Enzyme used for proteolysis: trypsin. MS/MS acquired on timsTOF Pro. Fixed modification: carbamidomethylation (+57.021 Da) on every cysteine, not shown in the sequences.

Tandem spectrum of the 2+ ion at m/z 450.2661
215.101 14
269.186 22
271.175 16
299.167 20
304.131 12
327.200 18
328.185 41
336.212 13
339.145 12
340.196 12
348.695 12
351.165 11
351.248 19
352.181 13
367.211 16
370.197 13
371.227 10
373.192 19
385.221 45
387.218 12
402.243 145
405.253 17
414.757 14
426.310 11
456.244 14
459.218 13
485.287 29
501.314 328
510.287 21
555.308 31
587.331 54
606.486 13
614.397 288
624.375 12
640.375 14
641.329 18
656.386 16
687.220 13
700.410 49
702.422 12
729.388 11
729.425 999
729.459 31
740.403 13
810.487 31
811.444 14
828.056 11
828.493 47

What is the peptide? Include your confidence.
AVDIVNLR (confidence 99%)

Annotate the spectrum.
402.243 is y(3); 501.314 is y(4); 614.397 is y(5); 729.425 is y(6); 828.493 is y(7); 271.175 is y(2)-NH3; 385.221 is y(3)-NH3; 810.487 is y(7)-H2O; 215.101 is internal VD; 327.200 is internal IVN; 328.185 is internal VDI

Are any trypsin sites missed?
There are none.

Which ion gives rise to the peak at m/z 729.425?
That peak, m/z 729.425, is y(6): the last 6 residues (DIVNLR), charge 1+.